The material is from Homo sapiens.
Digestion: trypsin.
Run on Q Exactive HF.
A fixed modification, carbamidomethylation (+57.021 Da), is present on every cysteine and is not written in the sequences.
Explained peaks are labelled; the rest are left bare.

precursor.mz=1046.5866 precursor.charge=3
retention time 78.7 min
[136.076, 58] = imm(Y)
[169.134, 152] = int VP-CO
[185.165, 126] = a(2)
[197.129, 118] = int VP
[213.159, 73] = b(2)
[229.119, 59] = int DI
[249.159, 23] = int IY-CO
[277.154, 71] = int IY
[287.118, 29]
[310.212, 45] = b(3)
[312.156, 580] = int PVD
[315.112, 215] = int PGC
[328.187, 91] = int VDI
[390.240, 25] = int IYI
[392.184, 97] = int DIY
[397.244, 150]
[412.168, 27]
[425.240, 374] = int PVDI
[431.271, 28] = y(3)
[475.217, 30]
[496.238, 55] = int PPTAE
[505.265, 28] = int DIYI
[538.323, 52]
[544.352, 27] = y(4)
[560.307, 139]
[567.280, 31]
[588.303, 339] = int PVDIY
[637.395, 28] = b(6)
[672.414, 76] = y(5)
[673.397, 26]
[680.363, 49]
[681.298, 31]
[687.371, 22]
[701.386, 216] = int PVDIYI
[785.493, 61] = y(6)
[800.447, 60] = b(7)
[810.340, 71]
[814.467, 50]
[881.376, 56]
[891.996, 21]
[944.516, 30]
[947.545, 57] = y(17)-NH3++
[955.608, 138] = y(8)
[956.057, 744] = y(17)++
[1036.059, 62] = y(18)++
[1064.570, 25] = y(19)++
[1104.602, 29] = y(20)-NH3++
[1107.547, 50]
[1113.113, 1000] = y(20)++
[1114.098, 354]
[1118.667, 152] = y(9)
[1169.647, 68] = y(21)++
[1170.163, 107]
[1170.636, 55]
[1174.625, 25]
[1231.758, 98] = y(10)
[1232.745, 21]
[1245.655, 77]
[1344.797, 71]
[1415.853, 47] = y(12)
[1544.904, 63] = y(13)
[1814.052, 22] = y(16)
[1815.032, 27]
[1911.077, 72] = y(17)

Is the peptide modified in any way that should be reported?
No reportable modification.

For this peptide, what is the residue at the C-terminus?
The residue is lysine (K).

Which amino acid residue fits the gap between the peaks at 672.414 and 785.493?
The two peaks differ by 113.079; this matches leucine or isoleucine (L/I), residue mass 113.084.

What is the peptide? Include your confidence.
IVPVDIYIPGCPPTAEALLYGILQLQRK - secure

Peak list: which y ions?
y3, y4, y5, y6, y8, y9, y10, y12, y13, y16, y17, y18, y19, y20 and y21.

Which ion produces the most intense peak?
The peak at m/z 1113.113 is assigned to y(20)++, which represents the last 20 residues (PGCPPTAEALLYGILQLQRK), charge 2+.

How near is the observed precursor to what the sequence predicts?
The error is +0.7 ppm relative to the theoretical m/z of 1046.5859.